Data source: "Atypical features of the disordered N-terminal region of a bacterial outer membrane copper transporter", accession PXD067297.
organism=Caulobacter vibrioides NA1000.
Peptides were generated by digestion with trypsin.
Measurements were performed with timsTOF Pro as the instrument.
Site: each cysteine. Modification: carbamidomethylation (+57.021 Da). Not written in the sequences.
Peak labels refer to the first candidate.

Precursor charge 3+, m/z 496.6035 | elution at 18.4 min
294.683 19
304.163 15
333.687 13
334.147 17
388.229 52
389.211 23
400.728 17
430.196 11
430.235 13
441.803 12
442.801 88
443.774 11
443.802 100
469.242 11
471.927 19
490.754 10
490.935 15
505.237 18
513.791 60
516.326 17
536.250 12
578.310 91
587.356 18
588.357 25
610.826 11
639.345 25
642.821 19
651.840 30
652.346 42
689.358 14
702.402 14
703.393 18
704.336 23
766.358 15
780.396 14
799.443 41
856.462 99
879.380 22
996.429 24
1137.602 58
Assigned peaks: y4+ 388.229, y5+ +K 516.326, y6+ +A 587.356, y7+ +D 702.402, y8+ +P 799.443, y9+ +G 856.462, y11++ +GL 513.791, y12++ +E 578.310, y13++ +F 651.840, b7+ 689.358, y12-H2O+ 1137.602, precursor-NH3+++ 490.935, int(PDAKG) 469.242, y13++ iso1 652.346
Assignment: GKFEGLGPDAKGGVR
Probability correct: 0.99
Other candidates: n/a
Molecular formula: C65H106N20O20
Theoretical neutral mass: 1486.7892 Da
Mass error: -0.4 ppm
Bond coverage: 9 of 14
Residues the ladder does not order: G1-K2, G5-L6, G12-R15